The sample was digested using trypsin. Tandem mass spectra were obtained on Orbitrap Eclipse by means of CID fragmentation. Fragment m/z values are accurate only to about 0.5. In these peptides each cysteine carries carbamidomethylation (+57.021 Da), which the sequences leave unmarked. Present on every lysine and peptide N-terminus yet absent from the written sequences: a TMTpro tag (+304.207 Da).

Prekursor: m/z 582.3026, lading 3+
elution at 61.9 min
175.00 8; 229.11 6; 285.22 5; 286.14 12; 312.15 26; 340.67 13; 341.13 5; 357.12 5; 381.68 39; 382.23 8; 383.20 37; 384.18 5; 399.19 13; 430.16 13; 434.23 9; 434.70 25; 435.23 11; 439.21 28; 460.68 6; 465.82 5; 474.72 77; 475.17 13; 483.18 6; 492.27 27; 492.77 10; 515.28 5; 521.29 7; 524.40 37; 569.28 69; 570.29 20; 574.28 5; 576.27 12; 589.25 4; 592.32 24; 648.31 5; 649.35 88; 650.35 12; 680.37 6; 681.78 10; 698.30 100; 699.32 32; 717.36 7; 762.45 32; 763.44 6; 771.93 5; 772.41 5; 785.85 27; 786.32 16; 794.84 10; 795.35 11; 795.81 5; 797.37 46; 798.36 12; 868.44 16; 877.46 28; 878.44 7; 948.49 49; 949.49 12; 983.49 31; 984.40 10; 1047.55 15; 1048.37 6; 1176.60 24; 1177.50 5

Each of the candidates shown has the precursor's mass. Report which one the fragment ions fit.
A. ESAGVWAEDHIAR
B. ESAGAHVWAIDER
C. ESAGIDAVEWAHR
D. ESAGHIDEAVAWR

The answer is C.

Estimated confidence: almost certain, 99%
Identified fragments: y1 +R at 175.00; y2 +H at 312.15; y3 +A at 383.20; y4 +W at 569.28; y4^2 at 285.22; y5 +E at 698.30; y6 +V at 797.37; y6^2 at 399.19; y7 +A at 868.44; y7^2 at 434.70; y8 +D at 983.49; y8^2 at 492.27; b1 +E at 434.23; b2 +S at 521.29; b3 +A at 592.32; b4 +G at 649.35; b5 +I at 762.45; b5^2 at 381.68; b6 +D at 877.46; b6^2 at 439.21; b7 +A at 948.49; b7^2 at 474.72; b8 +V at 1047.55; b8^2 at 524.40; b9 +E at 1176.60; b9^2 at 589.25; b10^2 +W at 681.78; b11^2 +A at 717.36; b12^2 +H at 785.85; y5-18 at 680.37; y8-18^2 at 483.18; b3-18 at 574.28; b6-18^2 at 430.16; b7-18^2 at 465.82; b8-18^2 at 515.28; precursor-18^3 at 576.27; y3 isotope at 384.18; y4 isotope at 570.29; b4 isotope at 650.35; y5 isotope at 699.32; b5 isotope at 763.44; y6 isotope at 798.36; b6 isotope at 878.44; b7 isotope at 949.49; y8 isotope at 984.40; b8 isotope at 1048.37; b9 isotope at 1177.50